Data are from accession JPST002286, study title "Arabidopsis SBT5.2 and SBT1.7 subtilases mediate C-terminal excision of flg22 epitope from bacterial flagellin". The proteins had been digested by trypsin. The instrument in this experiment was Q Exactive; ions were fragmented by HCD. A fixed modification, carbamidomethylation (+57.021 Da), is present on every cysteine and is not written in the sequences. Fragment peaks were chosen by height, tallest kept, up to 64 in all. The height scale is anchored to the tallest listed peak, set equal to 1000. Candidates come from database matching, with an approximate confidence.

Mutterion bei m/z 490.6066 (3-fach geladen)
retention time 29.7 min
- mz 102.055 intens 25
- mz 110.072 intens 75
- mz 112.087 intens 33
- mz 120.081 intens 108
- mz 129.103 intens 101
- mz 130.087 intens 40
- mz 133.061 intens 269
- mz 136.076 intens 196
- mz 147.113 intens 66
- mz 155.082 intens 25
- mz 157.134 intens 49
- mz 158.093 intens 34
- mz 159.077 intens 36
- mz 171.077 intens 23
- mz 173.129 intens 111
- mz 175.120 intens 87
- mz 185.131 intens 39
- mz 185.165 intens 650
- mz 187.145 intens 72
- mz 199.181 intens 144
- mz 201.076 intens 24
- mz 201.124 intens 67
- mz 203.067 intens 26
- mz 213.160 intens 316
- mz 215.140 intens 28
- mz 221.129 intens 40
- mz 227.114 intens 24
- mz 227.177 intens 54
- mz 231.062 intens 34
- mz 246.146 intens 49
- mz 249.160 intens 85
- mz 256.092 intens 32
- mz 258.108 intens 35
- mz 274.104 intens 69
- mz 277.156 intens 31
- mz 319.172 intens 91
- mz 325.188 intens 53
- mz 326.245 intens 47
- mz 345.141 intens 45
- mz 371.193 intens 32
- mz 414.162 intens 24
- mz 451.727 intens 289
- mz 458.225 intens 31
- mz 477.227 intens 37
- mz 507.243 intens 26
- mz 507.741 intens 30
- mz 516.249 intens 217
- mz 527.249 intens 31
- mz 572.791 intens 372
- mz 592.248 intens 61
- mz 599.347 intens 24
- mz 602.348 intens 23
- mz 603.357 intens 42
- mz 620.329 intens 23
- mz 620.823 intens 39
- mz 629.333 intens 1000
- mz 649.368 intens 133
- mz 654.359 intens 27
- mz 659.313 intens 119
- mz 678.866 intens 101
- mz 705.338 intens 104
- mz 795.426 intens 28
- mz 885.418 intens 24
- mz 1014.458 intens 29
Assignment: LVLLESRPNESGR
Estimated probability: 99%
Elemental formula: C62H108N20O21 | Theoretical neutral mass: 1468.7998 Da | Error: -1.2 ppm | Neutral mass: 1468.798 Da | Stretches of unproven order: S6-R7, P8-E10, S11-G12
Assigned peaks:
- mz 102.055 intens 25 = Imm-E
- mz 110.072 intens 75 = ?
- mz 112.087 intens 33 = Imm-R-NH3
- mz 120.081 intens 108 = ?
- mz 129.103 intens 101 = ?
- mz 130.087 intens 40 = ?
- mz 133.061 intens 269 = ?
- mz 136.076 intens 196 = ?
- mz 147.113 intens 66 = ?
- mz 155.082 intens 25 = ?
- mz 157.134 intens 49 = ?
- mz 158.093 intens 34 = y(1)-NH3
- mz 159.077 intens 36 = ?
- mz 171.077 intens 23 = ?
- mz 173.129 intens 111 = ?
- mz 175.120 intens 87 = y(1)
- mz 185.131 intens 39 = ?
- mz 185.165 intens 650 = a(2)
- mz 187.145 intens 72 = ?
- mz 199.181 intens 144 = int(LL-CO)
- mz 201.076 intens 24 = ?
- mz 201.124 intens 67 = ?
- mz 203.067 intens 26 = ?
- mz 213.160 intens 316 = b(2)
- mz 215.140 intens 28 = ?
- mz 221.129 intens 40 = ?
- mz 227.114 intens 24 = ?
- mz 227.177 intens 54 = int(LL)
- mz 231.062 intens 34 = ?
- mz 246.146 intens 49 = ?
- mz 249.160 intens 85 = ?
- mz 256.092 intens 32 = int(ESG-H2O)
- mz 258.108 intens 35 = ?
- mz 274.104 intens 69 = int(ESG)
- mz 277.156 intens 31 = ?
- mz 319.172 intens 91 = y(3)
- mz 325.188 intens 53 = ?
- mz 326.245 intens 47 = b(3)
- mz 345.141 intens 45 = ?
- mz 371.193 intens 32 = ?
- mz 414.162 intens 24 = ?
- mz 451.727 intens 289 = y(8)^2
- mz 458.225 intens 31 = ?
- mz 477.227 intens 37 = ?
- mz 507.243 intens 26 = y(9)-H2O^2
- mz 507.741 intens 30 = y(9)-H2O^2 13C
- mz 516.249 intens 217 = y(9)^2
- mz 527.249 intens 31 = ?
- mz 572.791 intens 372 = y(10)^2
- mz 592.248 intens 61 = ?
- mz 599.347 intens 24 = ?
- mz 602.348 intens 23 = ?
- mz 603.357 intens 42 = ?
- mz 620.329 intens 23 = y(11)-H2O^2
- mz 620.823 intens 39 = y(11)-NH3^2
- mz 629.333 intens 1000 = y(11)^2
- mz 649.368 intens 133 = ?
- mz 654.359 intens 27 = ?
- mz 659.313 intens 119 = y(6)
- mz 678.866 intens 101 = y(12)^2
- mz 705.338 intens 104 = ?
- mz 795.426 intens 28 = ?
- mz 885.418 intens 24 = y(8)-NH3
- mz 1014.458 intens 29 = y(9)-NH3